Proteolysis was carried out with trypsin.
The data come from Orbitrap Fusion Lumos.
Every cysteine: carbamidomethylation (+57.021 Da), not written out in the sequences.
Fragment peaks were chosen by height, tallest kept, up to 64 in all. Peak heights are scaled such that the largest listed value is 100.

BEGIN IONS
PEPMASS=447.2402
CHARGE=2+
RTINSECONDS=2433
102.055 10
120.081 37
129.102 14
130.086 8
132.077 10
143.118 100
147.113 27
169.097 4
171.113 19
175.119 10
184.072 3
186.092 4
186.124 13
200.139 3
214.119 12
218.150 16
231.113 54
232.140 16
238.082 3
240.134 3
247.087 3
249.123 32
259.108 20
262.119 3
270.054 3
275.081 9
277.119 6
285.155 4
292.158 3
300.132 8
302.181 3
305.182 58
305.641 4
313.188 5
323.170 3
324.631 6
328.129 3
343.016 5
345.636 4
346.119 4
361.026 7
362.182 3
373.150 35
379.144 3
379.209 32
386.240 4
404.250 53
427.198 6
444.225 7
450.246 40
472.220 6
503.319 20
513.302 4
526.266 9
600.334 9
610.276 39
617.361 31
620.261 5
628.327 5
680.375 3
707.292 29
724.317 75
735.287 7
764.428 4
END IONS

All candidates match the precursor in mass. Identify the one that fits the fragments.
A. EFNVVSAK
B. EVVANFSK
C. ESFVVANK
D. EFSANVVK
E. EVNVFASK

A. Series b and y, matched ions: 8 for A, 2 for B, 2 for C, 4 for D and 3 for E.

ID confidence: 99%
Peaks accounted for: 102.055 a1, 120.081 imm. F, 129.102 y1-H2O, 130.086 y1-NH3, 147.113 y1, 200.139 y2-H2O, 218.150 y2, 249.123 a2, 259.108 b2-H2O, 277.119 b2, 305.182 y3, 313.188 internal-NVV, 373.150 b3-H2O, 386.240 y4-H2O, 404.250 y4, 472.220 b4-H2O, 503.319 y5, 600.334 y6-NH3, 617.361 y6, 764.428 y7
Likely interfering peptide: GLNCAFGR (2+), giving 171.113 b2, 175.119 y1, 232.140 y2, 285.155 b3, 379.209 y3, 450.246 y4, 610.276 y5, 724.317 y6